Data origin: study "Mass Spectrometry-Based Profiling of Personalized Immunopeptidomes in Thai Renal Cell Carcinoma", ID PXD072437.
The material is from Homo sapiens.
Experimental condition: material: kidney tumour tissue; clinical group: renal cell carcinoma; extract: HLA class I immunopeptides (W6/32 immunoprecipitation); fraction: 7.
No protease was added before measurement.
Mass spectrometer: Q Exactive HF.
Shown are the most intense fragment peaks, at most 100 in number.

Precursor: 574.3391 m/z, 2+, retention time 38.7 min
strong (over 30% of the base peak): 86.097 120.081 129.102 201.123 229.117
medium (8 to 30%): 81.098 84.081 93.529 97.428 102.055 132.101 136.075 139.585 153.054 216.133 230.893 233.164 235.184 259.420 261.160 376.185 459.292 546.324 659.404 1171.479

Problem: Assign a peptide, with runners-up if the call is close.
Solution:
- VEFLLSKGAAL (prob. 0.99)

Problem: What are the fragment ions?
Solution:
K-NH3 immonium: 84.081
L/I immonium: 86.097
E immonium: 102.055
F immonium: 120.081
y1+: 132.101
a2+: 201.123
internal SK: 216.133
b2+: 229.117
internal FL-CO: 233.164
internal FL: 261.160
b3+: 376.185
y5+: 459.292
y6+: 546.324
y7+: 659.404

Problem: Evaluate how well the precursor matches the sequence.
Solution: The m/z calculates to 574.3397, so the error is -1.1 ppm.